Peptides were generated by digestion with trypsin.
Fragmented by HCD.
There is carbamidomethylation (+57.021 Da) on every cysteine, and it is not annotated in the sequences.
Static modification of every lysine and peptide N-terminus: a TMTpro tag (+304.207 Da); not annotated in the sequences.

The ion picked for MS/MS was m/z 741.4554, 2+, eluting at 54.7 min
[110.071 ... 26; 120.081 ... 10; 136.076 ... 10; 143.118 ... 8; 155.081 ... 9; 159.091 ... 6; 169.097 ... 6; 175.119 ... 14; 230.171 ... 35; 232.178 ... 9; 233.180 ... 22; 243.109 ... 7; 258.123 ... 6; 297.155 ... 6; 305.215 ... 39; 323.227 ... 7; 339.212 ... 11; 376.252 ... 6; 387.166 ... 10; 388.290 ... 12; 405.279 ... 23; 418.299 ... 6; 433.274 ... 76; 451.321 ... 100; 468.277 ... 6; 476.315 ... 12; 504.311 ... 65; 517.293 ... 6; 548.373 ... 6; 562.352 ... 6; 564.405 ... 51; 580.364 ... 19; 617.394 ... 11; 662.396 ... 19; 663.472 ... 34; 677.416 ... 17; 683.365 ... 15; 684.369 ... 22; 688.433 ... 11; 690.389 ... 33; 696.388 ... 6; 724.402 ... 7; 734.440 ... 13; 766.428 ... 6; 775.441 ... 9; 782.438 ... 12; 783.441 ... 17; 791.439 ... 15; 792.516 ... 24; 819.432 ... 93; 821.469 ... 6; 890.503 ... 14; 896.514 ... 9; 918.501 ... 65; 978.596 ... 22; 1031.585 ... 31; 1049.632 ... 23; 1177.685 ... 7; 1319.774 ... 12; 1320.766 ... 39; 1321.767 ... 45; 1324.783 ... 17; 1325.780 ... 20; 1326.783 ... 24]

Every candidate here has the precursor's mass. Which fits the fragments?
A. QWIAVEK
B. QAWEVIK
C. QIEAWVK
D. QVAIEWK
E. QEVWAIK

QAWEVIK, choice B.

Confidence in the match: confident, 99%
Peak annotations:
y1	451.321
b4	819.432
b1	433.274
b2	504.311
b5	918.501
y2	564.405
whole tag	305.215
y3	663.472
b3	690.389
b6	1031.585
y4	792.516
a1	405.279
y6	1049.632
y5	978.596
a3	662.396
a4	791.439
a5	890.503
a2	476.315
internal-AWE	387.166
internal-AW	258.123
immonium W	159.091